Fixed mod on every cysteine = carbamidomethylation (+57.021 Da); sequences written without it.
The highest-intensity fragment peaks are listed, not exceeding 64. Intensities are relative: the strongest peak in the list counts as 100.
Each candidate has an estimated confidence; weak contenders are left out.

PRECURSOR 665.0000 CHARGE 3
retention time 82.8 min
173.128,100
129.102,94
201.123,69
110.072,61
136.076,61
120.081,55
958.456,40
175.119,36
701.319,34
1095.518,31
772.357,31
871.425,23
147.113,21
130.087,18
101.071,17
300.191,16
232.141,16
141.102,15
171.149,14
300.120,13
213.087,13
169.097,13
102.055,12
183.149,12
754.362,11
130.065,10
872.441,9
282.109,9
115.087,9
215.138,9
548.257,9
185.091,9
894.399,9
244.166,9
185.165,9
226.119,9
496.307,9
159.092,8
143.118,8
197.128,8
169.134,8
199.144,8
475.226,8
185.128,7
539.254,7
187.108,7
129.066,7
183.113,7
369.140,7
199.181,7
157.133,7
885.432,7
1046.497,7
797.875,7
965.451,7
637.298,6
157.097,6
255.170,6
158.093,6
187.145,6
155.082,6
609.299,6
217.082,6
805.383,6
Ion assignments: 102.055 -> imm E | 110.072 -> imm H | 141.102 -> AP-CO internal | 157.097 -> SP-CO internal | 158.093 -> y1-NH3 | 169.097 -> AP internal | 171.149 -> VV-CO internal | 173.128 -> a2 | 175.119 -> y1 | 183.113 -> b2-H2O | 185.091 -> SP internal | 187.108 -> VS internal | 199.144 -> VV internal | 201.123 -> b2 | 213.087 -> PD internal | 232.141 -> y2 | 282.109 -> SPD-H2O internal | 300.120 -> SPD internal | 300.191 -> b3 | 475.226 -> y4 | 539.254 -> y10-H2O^2 | 548.257 -> y10^2 | 701.319 -> y6 | 754.362 -> y14^2 | 772.357 -> y7 | 797.875 -> y15^2 | 871.425 -> y8 | 958.456 -> y9 | 1095.518 -> y10
Assignment: SLVVSPDSIHSVAPENEGR
Confidence: 90%
PTMs: none
Formula: C84H137N25O31
Theoretical neutral mass: 1991.9912 Da
Explained intensity: 56%
Measured neutral mass: 1991.978 Da

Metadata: The sample originates from Homo sapiens. Conditions of this sample: material: primary fibroblasts; treatment: untreated control; extract: cytoplasmic fraction; method: LC-MS/MS data-dependent, Q Exactive, label-free. Peptides were fragmented with HCD.